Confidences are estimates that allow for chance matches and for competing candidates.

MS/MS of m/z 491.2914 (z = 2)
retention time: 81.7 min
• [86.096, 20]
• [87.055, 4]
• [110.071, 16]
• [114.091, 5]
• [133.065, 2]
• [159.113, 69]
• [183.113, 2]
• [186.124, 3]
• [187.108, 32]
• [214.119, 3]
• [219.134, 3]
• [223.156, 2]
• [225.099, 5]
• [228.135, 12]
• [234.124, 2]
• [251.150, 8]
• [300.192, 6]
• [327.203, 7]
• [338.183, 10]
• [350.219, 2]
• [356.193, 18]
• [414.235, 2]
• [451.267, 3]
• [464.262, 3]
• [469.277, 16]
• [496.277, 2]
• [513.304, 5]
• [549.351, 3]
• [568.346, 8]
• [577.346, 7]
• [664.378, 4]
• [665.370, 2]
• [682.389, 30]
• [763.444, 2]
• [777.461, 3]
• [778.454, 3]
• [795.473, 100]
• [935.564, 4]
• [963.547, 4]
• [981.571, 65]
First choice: SVLNVLHSL - very strong, 99%
Modified residues: none; Molecular formula: C44H76N12O13; Theoretical neutral mass: 980.5655 Da; Mass error: +2.8 ppm; Protein's organism: Homo sapiens; Neutral mass: 980.568 Da
Marked peaks: 795.473 [y7+], 159.113 [a2+], 981.571 [precursor+], 187.108 [b2+], 682.389 [y6+], 86.096 [Imm-L/I], 356.193 [y3+], 110.071 [Imm-H], 469.277 [y4+], 228.135 [internal LN], 338.183 [y3-H2O+], 568.346 [y5+], 251.150 [internal LH], 327.203 [internal VLN], 300.192 [b3+], 225.099 [internal HS], 513.304 [b5+], 114.091 [y1-H2O+], 664.378 [y6-H2O+], 87.055 [Imm-N], 464.262 [internal NVLH], 219.134 [y2+], 186.124 [internal NV-CO], 451.267 [y4-H2O+], 777.461 [y7-H2O+], 214.119 [internal NV], 778.454 [y7-NH3+], 223.156 [internal LH-CO], 414.235 [b4+], 496.277 [b5-NH3+], 763.444 [b7+], 350.219 [internal VLH]

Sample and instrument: The material is from Homo sapiens. Sample details: run type: fraction series; strain: SK-N-MC expressing HLA-A*02:01; material: cells; health: Ewing sarcoma; treatment: untreated; extract: HLA class I peptides (bb7.2 immunoprecipitation); fraction: 6. Digestion enzyme: none used. Acquired on Orbitrap Fusion.